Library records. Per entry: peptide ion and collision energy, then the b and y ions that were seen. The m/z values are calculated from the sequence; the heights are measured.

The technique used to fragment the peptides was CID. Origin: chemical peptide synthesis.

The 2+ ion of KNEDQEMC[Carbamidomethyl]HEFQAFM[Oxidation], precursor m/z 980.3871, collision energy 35
313.122: 5% y(2)
372.188: 1% b(3)
384.159: 3% y(3)
438.182: 1% b(7) 2+
463.197: 1% y(7) 2+
487.215: 11% b(4)
512.217: 3% y(4)
518.197: 1% b(8) 2+
543.213: 1% y(8) 2+
586.727: 1% b(9) 2+
608.733: 1% y(9) 2+
615.273: 2% b(5)
651.248: 2% b(10) 2+
659.286: 4% y(5)
673.254: 1% y(10) 2+
724.782: 3% b(11) 2+
737.283: 1% y(11) 2+
744.316: 5% b(6)
788.811: 21% b(12) 2+
824.330: 43% b(13) 2+
859.318: 1% y(13) 2+
875.356: 14% b(7)
897.864: 100% b(14) 2+
916.340: 8% y(14) 2+
925.387: 10% y(7)
1035.387: 7% b(8)
1085.418: 7% y(8)
1172.446: 10% b(9)
1216.458: 6% y(9)
1301.489: 12% b(10)
1345.501: 3% y(10)
1448.557: 12% b(11)
1473.560: 5% y(11)
1576.615: 8% b(12)
1588.587: 2% y(12)
1647.653: 6% b(13)
1717.629: 1% y(13)
1794.721: 1% b(14)
1831.672: 1% y(14)

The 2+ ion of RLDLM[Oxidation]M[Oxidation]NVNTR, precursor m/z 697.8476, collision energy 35
270.192: 7% b(2)
276.167: 4% y(2)
323.173: 2% b(5) 2+
385.219: 100% b(3)
390.210: 2% y(3)
489.278: 5% y(4)
498.303: 10% b(4)
503.246: 4% b(8) 2+
560.268: 1% b(9) 2+
563.255: 1% y(9) 2+
603.321: 7% y(5)
610.792: 6% b(10) 2+
619.797: 1% y(10) 2+
645.339: 13% b(5)
750.356: 3% y(6)
792.374: 3% b(6)
897.392: 4% y(7)
906.417: 3% b(7)
1005.486: 14% b(8)
1010.476: 67% y(8)
1119.529: 9% b(9)
1125.503: 6% y(9)
1220.576: 9% b(10)
1238.587: 7% y(10)

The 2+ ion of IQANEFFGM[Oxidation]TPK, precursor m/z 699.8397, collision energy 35
242.150: 16% b(2)
244.166: 5% y(2)
313.187: 8% b(3)
345.213: 9% y(3)
348.673: 1% y(6) 2+
422.207: 1% y(7) 2+
427.230: 4% b(4)
492.249: 3% y(4)
549.270: 31% y(5)
556.273: 10% b(5)
579.268: 2% y(10) 2+
643.298: 12% y(11) 2+
696.339: 1% y(6)
703.341: 1% b(6)
843.407: 38% y(7)
850.409: 7% b(7)
907.431: 1% b(8)
972.450: 16% y(8)
1054.466: 6% b(9)
1086.492: 29% y(9)
1155.514: 7% b(10)
1157.530: 100% y(10)
1252.567: 1% b(11)
1285.588: 1% y(11)

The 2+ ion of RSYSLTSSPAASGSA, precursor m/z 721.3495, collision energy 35
234.108: 2% y(3)
244.140: 1% b(2)
321.140: 11% y(4)
392.178: 8% y(5)
398.203: 1% b(7) 2+
407.204: 3% b(3)
441.719: 1% b(8) 2+
463.215: 2% y(6)
490.246: 1% b(9) 2+
494.236: 4% b(4)
525.764: 5% b(10) 2+
560.267: 72% y(7)
561.283: 32% b(11) 2+
604.799: 20% b(12) 2+
607.320: 32% b(5)
633.310: 13% b(13) 2+
647.299: 28% y(8)
676.826: 69% b(14) 2+
708.367: 24% b(6)
734.332: 9% y(9)
795.400: 34% b(7)
835.379: 20% y(10)
882.432: 100% b(8)
948.463: 4% y(11)
979.484: 1% b(9)
1035.495: 3% y(12)
1050.521: 25% b(10)
1121.559: 55% b(11)
1198.559: 1% y(13)
1208.591: 16% b(12)
1265.612: 7% b(13)

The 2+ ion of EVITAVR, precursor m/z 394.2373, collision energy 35
175.119: 44% y(1)
229.118: 10% b(2)
274.187: 48% y(2)
280.182: 44% y(5) 2+
329.716: 1% y(6) 2+
342.202: 4% b(3)
345.224: 60% y(3)
443.250: 1% b(4)
446.272: 100% y(4)
514.287: 1% b(5)
559.356: 31% y(5)
613.356: 1% b(6)
658.425: 1% y(6)

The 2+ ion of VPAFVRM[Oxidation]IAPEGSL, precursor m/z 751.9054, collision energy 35
219.134: 1% y(2)
268.166: 1% b(3)
276.155: 1% y(3)
405.198: 1% y(4)
409.223: 1% b(7) 2+
415.234: 3% b(4)
465.765: 1% b(8) 2+
495.258: 1% y(9) 2+
501.284: 2% b(9) 2+
502.251: 62% y(5)
514.302: 2% b(5)
544.792: 1% y(10) 2+
549.810: 1% b(10) 2+
573.288: 18% y(6)
614.331: 8% b(11) 2+
618.326: 1% y(11) 2+
642.842: 6% b(12) 2+
670.404: 3% b(6)
686.358: 9% b(13) 2+
686.372: 9% y(7)
702.371: 8% y(13) 2+
817.439: 1% b(7)
833.407: 1% y(8)
930.523: 21% b(8)
989.508: 5% y(9)
1001.560: 100% b(9)
1088.577: 4% y(10)
1098.613: 1% b(10)
1227.655: 2% b(11)
1235.645: 2% y(11)
1284.677: 1% b(12)
1306.682: 2% y(12)
1371.709: 1% b(13)
1403.735: 1% y(13)

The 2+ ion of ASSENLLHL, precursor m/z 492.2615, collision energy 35
159.076: 16% b(2)
246.108: 2% b(3)
248.168: 1% y(4) 2+
269.161: 49% y(2)
305.190: 1% y(5) 2+
369.711: 2% y(6) 2+
375.151: 11% b(4)
382.245: 64% y(3)
413.227: 71% y(7) 2+
426.714: 40% b(8) 2+
456.743: 33% y(8) 2+
495.329: 12% y(4)
602.278: 16% b(6)
609.372: 64% y(5)
715.362: 15% b(7)
738.414: 27% y(6)
825.446: 100% y(7)
852.421: 12% b(8)
912.479: 5% y(8)

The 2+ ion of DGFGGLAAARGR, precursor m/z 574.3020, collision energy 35
173.056: 1% b(2)
175.119: 1% y(1)
232.140: 1% y(2)
301.180: 1% y(6) 2+
320.124: 1% b(3)
357.722: 1% y(7) 2+
377.146: 1% b(4)
386.233: 1% y(8) 2+
388.242: 1% y(3)
414.744: 1% y(9) 2+
434.167: 1% b(5)
459.279: 1% y(4)
487.246: 1% b(11) 2+
488.278: 1% y(10) 2+
516.789: 100% y(11) 2+
530.316: 1% y(5)
547.251: 1% b(6)
601.353: 1% y(6)
618.288: 1% b(7)
689.325: 1% b(8)
714.437: 1% y(7)
760.362: 1% b(9)
771.458: 1% y(8)
828.480: 1% y(9)
916.464: 1% b(10)
973.485: 1% b(11)
975.548: 1% y(10)